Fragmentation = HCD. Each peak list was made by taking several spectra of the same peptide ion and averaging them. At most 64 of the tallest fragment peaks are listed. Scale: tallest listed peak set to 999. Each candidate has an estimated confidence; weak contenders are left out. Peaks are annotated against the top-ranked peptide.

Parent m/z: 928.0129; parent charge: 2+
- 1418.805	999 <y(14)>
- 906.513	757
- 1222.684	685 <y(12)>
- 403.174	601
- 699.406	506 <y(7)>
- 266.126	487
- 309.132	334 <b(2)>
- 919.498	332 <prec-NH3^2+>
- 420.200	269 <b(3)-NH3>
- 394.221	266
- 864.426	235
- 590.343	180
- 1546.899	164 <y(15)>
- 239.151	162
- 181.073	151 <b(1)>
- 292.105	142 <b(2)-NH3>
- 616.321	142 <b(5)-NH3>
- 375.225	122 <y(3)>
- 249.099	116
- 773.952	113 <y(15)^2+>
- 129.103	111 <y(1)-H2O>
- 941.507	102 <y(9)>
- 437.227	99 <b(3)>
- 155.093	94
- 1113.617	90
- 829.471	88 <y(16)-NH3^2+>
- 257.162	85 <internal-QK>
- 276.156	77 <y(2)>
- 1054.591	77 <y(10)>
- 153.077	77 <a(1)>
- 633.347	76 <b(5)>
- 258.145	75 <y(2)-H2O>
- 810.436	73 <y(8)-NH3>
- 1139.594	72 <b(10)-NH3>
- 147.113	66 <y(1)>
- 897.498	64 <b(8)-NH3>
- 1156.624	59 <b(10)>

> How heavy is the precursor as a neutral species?
Neutral mass = 2 × (m/z − 1.00728) = 1854.011 Da.

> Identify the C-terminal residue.
It is lysine (K).

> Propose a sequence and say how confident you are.
(carb)-HQKPVPALNQPGGIVEK
Assignment confidence: confident